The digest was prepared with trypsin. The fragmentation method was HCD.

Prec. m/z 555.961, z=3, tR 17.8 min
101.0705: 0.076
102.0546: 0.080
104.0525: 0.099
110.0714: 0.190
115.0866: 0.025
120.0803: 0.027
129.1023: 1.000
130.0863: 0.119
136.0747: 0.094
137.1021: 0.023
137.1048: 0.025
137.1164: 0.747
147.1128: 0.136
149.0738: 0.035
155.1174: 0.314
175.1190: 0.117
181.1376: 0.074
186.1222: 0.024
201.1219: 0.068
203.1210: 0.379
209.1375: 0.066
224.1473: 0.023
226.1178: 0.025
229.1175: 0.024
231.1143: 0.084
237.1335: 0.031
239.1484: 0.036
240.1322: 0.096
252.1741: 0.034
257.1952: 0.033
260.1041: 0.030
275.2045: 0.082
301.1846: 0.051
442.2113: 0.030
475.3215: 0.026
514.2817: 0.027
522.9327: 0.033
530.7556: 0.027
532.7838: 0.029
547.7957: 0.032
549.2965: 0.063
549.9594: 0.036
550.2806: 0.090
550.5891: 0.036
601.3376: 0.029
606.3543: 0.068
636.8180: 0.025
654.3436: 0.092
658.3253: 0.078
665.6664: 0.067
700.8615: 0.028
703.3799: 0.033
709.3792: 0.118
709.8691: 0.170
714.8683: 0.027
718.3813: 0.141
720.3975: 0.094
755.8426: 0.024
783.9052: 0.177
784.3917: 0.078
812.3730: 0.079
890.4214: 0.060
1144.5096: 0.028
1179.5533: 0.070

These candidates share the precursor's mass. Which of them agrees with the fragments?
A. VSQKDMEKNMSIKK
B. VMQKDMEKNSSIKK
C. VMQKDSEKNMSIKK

C; VMQKDSEKNMSIKK.

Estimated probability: 99%
Peak labels: 101.0705: imm. Q; 102.0546: imm. E; 104.0525: imm. M; 129.1023: y(1)-H2O; 130.0863: y(1)-NH3; 147.1128: y(1); 203.1210: a(2); 231.1143: b(2); 257.1952: y(2)-H2O; 275.2045: y(2); 475.3215: y(4); 522.9327: y(13)(3+); 530.7556: b(9)(2+); 532.7838: y(9)(2+); 549.9594: precursor-H2O(3+); 550.2806: precursor-NH3(3+); 606.3543: y(5); 654.3436: y(11)(2+); 703.3799: y(6)-NH3; 709.3792: y(12)-H2O(2+); 709.8691: y(12)-NH3(2+); 718.3813: y(12)(2+); 720.3975: y(6); 783.9052: y(13)(2+)